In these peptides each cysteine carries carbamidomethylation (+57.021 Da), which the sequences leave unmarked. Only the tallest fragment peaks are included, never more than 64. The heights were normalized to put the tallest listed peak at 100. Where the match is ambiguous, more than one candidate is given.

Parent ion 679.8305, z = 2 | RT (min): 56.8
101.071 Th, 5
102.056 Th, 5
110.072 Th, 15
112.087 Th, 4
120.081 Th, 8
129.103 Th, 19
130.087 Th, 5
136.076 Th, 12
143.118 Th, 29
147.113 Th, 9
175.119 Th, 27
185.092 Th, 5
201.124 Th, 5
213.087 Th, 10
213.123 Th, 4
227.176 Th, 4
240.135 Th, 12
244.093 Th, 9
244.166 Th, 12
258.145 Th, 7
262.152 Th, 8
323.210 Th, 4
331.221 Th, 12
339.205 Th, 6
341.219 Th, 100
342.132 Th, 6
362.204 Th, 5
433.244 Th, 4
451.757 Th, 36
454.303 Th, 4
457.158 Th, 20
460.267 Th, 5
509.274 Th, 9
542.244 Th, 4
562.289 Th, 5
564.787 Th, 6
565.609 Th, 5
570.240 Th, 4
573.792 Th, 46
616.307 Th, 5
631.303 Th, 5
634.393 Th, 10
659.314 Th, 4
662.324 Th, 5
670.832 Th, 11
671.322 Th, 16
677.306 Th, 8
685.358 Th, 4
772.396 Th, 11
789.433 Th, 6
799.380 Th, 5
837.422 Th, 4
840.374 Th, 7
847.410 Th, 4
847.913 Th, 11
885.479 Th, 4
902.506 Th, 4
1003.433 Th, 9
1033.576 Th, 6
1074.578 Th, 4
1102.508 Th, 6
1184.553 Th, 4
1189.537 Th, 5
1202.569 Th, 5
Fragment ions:
m/z 175.119: y1 +R
m/z 331.221: y2 +R
m/z 460.267: y3 +E
m/z 789.433: y6 +SLE
m/z 902.506: y7 +I
m/z 451.757: y7^2
m/z 509.274: y8^2 +D
m/z 573.792: y9^2 +E
m/z 631.303: y10^2 +D
m/z 213.087: b2 +PD
m/z 342.132: b3 +E
m/z 457.158: b4 +D
m/z 570.240: b5 +I
m/z 1184.553: b10
m/z 685.358: y5-17
m/z 772.396: y6-17
m/z 885.479: y7-17
m/z 564.787: y9-18^2
m/z 185.092: a2
m/z 542.244: a5
m/z 670.832: parent-18^2
m/z 671.322: parent-17^2
m/z 102.056: immonium E
m/z 112.087: immonium R-17
What it could be:
1) PDEDISLEERR (high)
PTMs: none
Bond coverage: 8 of 10
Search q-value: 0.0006
From protein: BUB3-interacting and GLEBS motif-containing protein ZNF207 (ZNF207, O43670)
Residues: 366-376
Taxon: Homo sapiens
Precursor neutral mass: 1357.646 Da
Specificity: one end was not made by the enzyme
Order not shown by the fragments: S6-E8

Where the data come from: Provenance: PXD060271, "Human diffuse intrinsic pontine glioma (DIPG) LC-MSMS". Species sampled: Homo sapiens. The peptides result from digestion with trypsin. The fragmentation method was HCD, and the measurements were made on Q Exactive HF.